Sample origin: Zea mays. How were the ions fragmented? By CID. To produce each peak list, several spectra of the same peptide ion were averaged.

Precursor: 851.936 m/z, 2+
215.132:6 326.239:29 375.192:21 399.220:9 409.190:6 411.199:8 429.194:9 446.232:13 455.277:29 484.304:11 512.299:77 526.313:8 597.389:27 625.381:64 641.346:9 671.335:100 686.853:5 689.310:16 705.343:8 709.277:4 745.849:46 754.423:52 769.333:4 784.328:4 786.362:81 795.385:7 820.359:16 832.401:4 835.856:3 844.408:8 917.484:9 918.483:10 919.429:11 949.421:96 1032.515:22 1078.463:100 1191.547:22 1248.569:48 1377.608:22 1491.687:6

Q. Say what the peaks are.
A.
b3 326.239
y3 375.192
internal-VIEG 399.220
internal-PQAN 411.199
internal-EGIE 429.194
y4 446.232
b4 455.277
a5 484.304
b5 512.299
a6 597.389
b6 625.381
y6 671.335
y12(2+) 689.310
y13(2+) 745.849
b7 754.423
y7-17 769.333
y7 786.362
y14(2+) 795.385
b8 917.484
b8 iso1 918.483
y8 949.421
b9 1032.515
y9 1078.463
y10 1191.547
y11 1248.569
y12 1377.608

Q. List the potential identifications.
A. LVIEGIEYDPQANNK
Est. probability: 99%
Not ruled out: none found